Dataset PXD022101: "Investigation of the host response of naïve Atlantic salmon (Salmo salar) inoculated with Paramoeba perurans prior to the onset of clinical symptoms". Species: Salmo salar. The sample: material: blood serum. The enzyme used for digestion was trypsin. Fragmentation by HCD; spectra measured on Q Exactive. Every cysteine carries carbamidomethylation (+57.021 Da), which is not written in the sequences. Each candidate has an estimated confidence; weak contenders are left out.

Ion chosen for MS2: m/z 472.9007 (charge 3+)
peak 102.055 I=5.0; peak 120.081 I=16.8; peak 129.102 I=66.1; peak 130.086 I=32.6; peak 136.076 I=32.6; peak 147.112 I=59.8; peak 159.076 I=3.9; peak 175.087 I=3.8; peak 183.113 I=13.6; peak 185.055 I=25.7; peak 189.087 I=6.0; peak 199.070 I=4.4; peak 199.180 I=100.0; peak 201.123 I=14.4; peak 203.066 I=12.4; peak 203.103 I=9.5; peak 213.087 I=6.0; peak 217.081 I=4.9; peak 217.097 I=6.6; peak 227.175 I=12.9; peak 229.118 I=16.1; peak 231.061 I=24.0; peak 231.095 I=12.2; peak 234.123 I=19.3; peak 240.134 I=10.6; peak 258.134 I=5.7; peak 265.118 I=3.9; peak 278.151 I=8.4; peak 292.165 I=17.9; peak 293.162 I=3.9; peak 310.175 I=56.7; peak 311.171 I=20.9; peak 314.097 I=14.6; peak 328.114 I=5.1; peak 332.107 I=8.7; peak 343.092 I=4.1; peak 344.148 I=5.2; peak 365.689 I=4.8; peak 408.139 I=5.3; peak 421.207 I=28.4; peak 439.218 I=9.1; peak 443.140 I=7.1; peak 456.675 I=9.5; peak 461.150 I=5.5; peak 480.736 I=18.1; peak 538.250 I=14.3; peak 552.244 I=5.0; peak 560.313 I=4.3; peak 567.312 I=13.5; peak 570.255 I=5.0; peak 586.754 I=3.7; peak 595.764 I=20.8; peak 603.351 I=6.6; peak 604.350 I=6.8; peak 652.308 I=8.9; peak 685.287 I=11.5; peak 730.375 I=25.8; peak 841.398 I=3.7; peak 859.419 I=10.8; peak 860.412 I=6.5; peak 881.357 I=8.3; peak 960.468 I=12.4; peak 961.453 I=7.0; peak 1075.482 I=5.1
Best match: LLDDTEYKEYK, confident, 99%
Modifications: none | Molecular formula: C64H97N13O23 | Bonds covered: 10 of 10 | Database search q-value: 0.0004 | Neutral mass: 1415.680 Da | Specificity: one end was not made by the enzyme | Order taken from the database: none
Assignments:
peak 102.055 I=5.0 = E immonium; peak 120.081 I=16.8 = ?; peak 129.102 I=66.1 = y1-H2O; peak 130.086 I=32.6 = y1-NH3; peak 136.076 I=32.6 = Y immonium; peak 147.112 I=59.8 = y1; peak 159.076 I=3.9 = ?; peak 175.087 I=3.8 = ?; peak 183.113 I=13.6 = ?; peak 185.055 I=25.7 = ?; peak 189.087 I=6.0 = internal-DT-CO; peak 199.070 I=4.4 = internal-DT-H2O; peak 199.180 I=100.0 = a2; peak 201.123 I=14.4 = internal-LD-CO; peak 203.066 I=12.4 = internal-DD-CO; peak 203.103 I=9.5 = internal-TE-CO; peak 213.087 I=6.0 = internal-TE-H2O; peak 217.081 I=4.9 = internal-DT; peak 217.097 I=6.6 = ?; peak 227.175 I=12.9 = b2; peak 229.118 I=16.1 = internal-LD; peak 231.061 I=24.0 = internal-DD; peak 231.095 I=12.2 = internal-TE; peak 234.123 I=19.3 = ?; peak 240.134 I=10.6 = ?; peak 258.134 I=5.7 = ?; peak 265.118 I=3.9 = ?; peak 278.151 I=8.4 = ?; peak 292.165 I=17.9 = y2-H2O; peak 293.162 I=3.9 = ?; peak 310.175 I=56.7 = y2; peak 311.171 I=20.9 = ?; peak 314.097 I=14.6 = internal-DDT-H2O; peak 328.114 I=5.1 = ?; peak 332.107 I=8.7 = internal-DDT; peak 343.092 I=4.1 = ?; peak 344.148 I=5.2 = ?; peak 365.689 I=4.8 = y5++; peak 408.139 I=5.3 = ?; peak 421.207 I=28.4 = y3-H2O; peak 439.218 I=9.1 = y3; peak 443.140 I=7.1 = ?; peak 456.675 I=9.5 = ?; peak 461.150 I=5.5 = internal-DDTE; peak 480.736 I=18.1 = y7++; peak 538.250 I=14.3 = y8++; peak 552.244 I=5.0 = ?; peak 560.313 I=4.3 = ?; peak 567.312 I=13.5 = y4; peak 570.255 I=5.0 = ?; peak 586.754 I=3.7 = y9-H2O++; peak 595.764 I=20.8 = y9++; peak 603.351 I=6.6 = ?; peak 604.350 I=6.8 = ?; peak 652.308 I=8.9 = y10++; peak 685.287 I=11.5 = ?; peak 730.375 I=25.8 = y5; peak 841.398 I=3.7 = ?; peak 859.419 I=10.8 = y6; peak 860.412 I=6.5 = ?; peak 881.357 I=8.3 = ?; peak 960.468 I=12.4 = y7; peak 961.453 I=7.0 = b8-NH3; peak 1075.482 I=5.1 = y8